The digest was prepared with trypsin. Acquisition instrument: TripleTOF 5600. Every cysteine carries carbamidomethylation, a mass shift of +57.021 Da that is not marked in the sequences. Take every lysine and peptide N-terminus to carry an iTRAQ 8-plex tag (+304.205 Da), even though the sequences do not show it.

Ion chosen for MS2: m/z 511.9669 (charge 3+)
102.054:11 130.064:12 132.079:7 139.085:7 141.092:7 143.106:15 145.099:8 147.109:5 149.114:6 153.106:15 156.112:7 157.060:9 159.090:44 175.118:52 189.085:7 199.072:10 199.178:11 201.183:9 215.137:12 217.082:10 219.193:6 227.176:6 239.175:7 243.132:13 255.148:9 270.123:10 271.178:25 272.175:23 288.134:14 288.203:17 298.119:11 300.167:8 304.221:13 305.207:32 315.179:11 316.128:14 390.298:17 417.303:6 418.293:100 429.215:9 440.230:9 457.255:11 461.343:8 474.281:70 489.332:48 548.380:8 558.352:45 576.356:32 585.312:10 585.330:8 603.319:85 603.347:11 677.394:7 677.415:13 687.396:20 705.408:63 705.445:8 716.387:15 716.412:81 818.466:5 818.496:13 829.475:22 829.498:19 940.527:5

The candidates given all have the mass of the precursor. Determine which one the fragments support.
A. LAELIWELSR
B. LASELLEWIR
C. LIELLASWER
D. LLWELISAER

LASELLEWIR, choice B.

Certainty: firm
Assigned peaks: 175.12 is y1 +R; 288.20 is y2 +I; 474.28 is y3 +W; 603.32 is y4 +E; 716.41 is y5 +L; 829.50 is y6 +L; 418.29 is b1 +L; 489.33 is b2 +A; 576.36 is b3 +S; 705.41 is b4 +E; 818.50 is b5 +L; 271.18 is y2-17; 457.26 is y3-17; 585.31 is y4-18; 940.53 is y7-18; 558.35 is b3-18; 687.40 is b4-18; 390.30 is a1; 461.34 is a2; 548.38 is a3; 677.42 is a4; 189.09 is int(SE-28); 199.07 is int(SE-18); 199.18 is int(LL-28); 215.14 is int(EL-28); 217.08 is int(SE); 227.18 is int(LL); 243.13 is int(EL); 288.13 is int(EW-28); 298.12 is int(EW-18); 316.13 is int(EW); 429.22 is int(LEW); 102.05 is imm. E; 159.09 is imm. W